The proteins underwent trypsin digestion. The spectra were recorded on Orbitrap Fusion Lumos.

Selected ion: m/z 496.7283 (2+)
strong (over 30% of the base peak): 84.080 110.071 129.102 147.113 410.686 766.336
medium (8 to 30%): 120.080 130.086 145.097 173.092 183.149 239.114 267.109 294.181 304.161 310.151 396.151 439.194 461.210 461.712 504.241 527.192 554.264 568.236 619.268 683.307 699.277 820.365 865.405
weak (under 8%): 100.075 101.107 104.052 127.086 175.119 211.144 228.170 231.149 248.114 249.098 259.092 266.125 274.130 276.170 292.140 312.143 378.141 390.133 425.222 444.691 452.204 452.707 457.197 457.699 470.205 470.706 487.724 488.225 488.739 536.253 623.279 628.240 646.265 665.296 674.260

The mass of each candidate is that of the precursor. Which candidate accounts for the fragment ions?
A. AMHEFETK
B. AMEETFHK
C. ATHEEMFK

C, sequence ATHEEMFK.

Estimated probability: 0.99
Ion assignments: 147.113: y1 | 294.181: y2 | 425.222: y3 | 554.264: y4 | 683.307: y5 | 820.365: y6 | 410.686: y6 2+ | 461.210: y7 2+ | 173.092: b2 | 310.151: b3 | 439.194: b4 | 568.236: b5 | 699.277: b6 | 129.102: y1-H2O | 130.086: y1-NH3 | 276.170: y2-H2O | 536.253: y4-H2O | 665.296: y5-H2O | 452.204: y7-H2O 2+ | 292.140: b3-H2O | 145.097: a2 | 487.724: prec-H2O 2+ | 239.114: TH internal | 249.098: HE-H2O internal | 259.092: EE internal | 267.109: HE internal | 378.141: HEE-H2O internal | 390.133: EEM internal | 396.151: HEE internal | 527.192: HEEM internal | 84.080: imm K-NH3 | 101.107: imm K | 104.052: imm M | 110.071: imm H | 120.080: imm F
Probable second peptide in the scan: KVFDAEER (2+), giving 175.119: y1 | 228.170: b2 | 304.161: y2 | 504.241: y4 | 619.268: y5 | 766.336: y6 | 865.405: y7